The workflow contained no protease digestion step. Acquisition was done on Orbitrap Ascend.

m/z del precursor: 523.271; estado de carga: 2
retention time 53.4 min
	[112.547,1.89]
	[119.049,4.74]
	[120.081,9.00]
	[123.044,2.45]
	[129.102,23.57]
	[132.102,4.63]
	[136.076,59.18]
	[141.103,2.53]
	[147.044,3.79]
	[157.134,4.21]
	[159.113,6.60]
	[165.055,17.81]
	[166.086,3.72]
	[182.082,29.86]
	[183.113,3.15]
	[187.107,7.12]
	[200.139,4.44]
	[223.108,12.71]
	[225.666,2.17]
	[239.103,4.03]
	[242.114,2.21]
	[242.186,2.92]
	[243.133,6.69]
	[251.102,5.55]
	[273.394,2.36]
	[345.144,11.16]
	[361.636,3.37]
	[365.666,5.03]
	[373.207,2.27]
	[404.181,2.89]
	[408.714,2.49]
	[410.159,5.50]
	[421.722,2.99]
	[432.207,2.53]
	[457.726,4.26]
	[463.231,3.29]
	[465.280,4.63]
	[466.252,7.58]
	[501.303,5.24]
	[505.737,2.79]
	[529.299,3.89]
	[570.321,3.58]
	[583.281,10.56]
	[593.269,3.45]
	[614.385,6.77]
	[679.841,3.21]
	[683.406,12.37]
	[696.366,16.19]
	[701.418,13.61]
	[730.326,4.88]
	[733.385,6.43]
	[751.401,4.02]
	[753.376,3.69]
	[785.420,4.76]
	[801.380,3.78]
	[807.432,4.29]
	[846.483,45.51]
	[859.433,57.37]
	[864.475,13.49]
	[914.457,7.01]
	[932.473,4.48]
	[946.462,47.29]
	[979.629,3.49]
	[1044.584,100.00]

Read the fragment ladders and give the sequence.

The precursor is at m/z 523.271, its charge is 2+, and its neutral mass is 1044.527 Da.

For the y series, read from the C-terminus and start from water plus a proton (19.018):
y1 182.082: +163.064 = Y
y2 239.103: +57.021 = G
y? 583.281: +344.178 = a stretch of undetermined residues
y? 696.366: +113.085 = L/I
y? 859.433: +163.067 = Y
y? 946.462: +87.029 = S
The whole peptide (MH+) lies 99.07 above the last y ion, matching V

b ladder, starting at 1.007 for a proton, read from the N-terminus:
b2 187.107: +186.100 = a gap that may be S + V (this step gives no order)
b? 807.432: +620.325 = a stretch of undetermined residues
MH+ minus water minus the last b ion: 220.09 = a gap that may be G + Y (this step gives no order)

Sequence with mass gaps: VSYL[344.178]GY. L = Leu or Ile.

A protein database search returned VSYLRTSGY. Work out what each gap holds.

The gap of 344.178 is RTS, calculated 344.181.
Its calculated mass is 1044.524 Da, and the precursor gives 1044.527.

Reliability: very high
Interpreted peaks:
136.08  imm. Y
159.11  a2
182.08  y1
187.11  b2
239.10  y2
583.28  y5
696.37  y6
807.43  b7
859.43  y7
864.48  b8
946.46  y8